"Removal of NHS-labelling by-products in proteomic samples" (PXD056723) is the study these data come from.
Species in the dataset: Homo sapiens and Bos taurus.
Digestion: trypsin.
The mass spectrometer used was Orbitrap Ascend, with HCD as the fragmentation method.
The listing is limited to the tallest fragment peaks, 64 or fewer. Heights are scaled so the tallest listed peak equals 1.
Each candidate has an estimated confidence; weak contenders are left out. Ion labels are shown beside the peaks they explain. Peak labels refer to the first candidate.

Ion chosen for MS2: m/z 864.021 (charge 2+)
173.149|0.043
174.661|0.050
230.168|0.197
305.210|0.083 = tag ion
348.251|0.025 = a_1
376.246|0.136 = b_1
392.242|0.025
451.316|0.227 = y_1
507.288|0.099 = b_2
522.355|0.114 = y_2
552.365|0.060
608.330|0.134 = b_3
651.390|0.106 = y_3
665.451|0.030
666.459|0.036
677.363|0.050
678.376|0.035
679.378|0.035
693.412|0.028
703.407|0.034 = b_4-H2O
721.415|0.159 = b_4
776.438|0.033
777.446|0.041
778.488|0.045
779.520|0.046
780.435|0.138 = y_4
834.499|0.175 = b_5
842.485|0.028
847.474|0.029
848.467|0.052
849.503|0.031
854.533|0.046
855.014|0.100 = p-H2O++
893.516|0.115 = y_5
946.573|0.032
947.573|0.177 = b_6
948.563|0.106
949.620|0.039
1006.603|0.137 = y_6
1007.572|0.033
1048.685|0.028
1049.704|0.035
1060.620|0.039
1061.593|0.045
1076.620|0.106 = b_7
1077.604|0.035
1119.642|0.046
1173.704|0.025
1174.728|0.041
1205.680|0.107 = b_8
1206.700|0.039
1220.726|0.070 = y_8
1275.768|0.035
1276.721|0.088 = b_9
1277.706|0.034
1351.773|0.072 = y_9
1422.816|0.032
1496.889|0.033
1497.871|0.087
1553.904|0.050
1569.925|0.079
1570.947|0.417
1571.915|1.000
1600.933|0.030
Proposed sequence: [+304.2071]-AMTILLEEAK[+304.2071]
Confidence: probable, 90%
Runners-up: none close
Elemental formula: C65[13C]14H137N13[15N]4O22S
Intensity explained: 42%
Bond coverage: 9 of 9
Precursor neutral mass: 1726.027 Da
Stretches of unproven order: none